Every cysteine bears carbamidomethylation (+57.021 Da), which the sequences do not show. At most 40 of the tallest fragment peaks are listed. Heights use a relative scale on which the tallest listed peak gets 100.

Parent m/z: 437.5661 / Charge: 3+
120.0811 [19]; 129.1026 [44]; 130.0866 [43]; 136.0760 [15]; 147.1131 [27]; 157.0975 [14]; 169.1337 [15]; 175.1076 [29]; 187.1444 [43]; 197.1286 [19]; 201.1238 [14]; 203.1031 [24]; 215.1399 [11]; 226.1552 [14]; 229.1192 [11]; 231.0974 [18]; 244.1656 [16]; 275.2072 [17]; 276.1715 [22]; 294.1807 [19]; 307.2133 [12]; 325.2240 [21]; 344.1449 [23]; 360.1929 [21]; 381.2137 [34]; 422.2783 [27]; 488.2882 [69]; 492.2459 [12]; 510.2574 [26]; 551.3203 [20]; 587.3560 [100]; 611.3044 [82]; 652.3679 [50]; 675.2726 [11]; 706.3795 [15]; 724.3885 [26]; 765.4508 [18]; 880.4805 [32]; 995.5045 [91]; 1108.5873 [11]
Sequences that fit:
- TTLDDLTEFKK (prob. 99%)
Mods: none; Molecular formula: C58H95N13O21; Mass error: -0.1 ppm; Backbone bonds with an ion: 9 of 10; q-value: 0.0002; Neutral mass: 1309.676 Da; Residues whose order the peaks leave open: none
Fragment annotation:
mz,ion
120.0811,imm(F)
129.1026,y1-H2O
130.0866,y1-NH3
147.1131,y1
175.1076,a2
203.1031,b2
275.2072,y2
344.1449,internal-LDD
422.2783,y3
551.3203,y4
652.3679,y5
765.4508,y6
880.4805,y7
995.5045,y8
1108.5873,y9

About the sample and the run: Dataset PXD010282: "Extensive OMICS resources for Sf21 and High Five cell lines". Species listed for the study: Spodoptera frugiperda and Trichoplusia ni. Conditions of this sample: strain: High Five; material: cells; extract: tryptic peptides, high pH reversed-phase prefractionated; method: MaxQuant Andromeda peak list, HCD FTMS. Proteins were proteolysed with trypsin. Fragment m/z values are singly charged equivalents where a charge could be assigned, and as recorded otherwise.